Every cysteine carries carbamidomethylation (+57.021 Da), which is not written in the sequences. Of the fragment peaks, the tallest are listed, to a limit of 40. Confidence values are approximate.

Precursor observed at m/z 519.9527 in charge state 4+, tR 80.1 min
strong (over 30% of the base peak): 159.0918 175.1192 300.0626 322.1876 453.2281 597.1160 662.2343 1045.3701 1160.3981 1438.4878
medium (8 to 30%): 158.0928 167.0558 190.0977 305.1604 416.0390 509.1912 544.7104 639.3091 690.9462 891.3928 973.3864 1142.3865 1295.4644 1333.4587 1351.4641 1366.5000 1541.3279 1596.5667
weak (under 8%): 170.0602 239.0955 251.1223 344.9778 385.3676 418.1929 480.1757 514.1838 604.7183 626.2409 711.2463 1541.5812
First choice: DSAGNWVNYDYDWMFR with a calcium ion in place of two protons (+37.947 Da); the site is not settled
Assignment confidence: uncertain, 40%
Next best: something unlisted - uncertain, 60%
Neutral mass: 2075.782 Da
Annotated peaks: 158.0928 = y1-17 | 159.0918 = imm W | 175.1192 = y1 | 305.1604 = y2-17 | 322.1876 = y2 | 453.2281 = y3 | 639.3091 = y4 | 1045.3701 = b9 | 1142.3865 = b10-18 | 1160.3981 = b10 | 1438.4878 = b12

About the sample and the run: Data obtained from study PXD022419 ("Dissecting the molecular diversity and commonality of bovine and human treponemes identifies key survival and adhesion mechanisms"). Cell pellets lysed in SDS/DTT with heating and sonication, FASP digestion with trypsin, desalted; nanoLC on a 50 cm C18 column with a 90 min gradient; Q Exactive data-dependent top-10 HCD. Sample conditions: organism: Treponema phagedenis; material: cell pellet. Proteins were cut into peptides with trypsin. MS used: Q Exactive.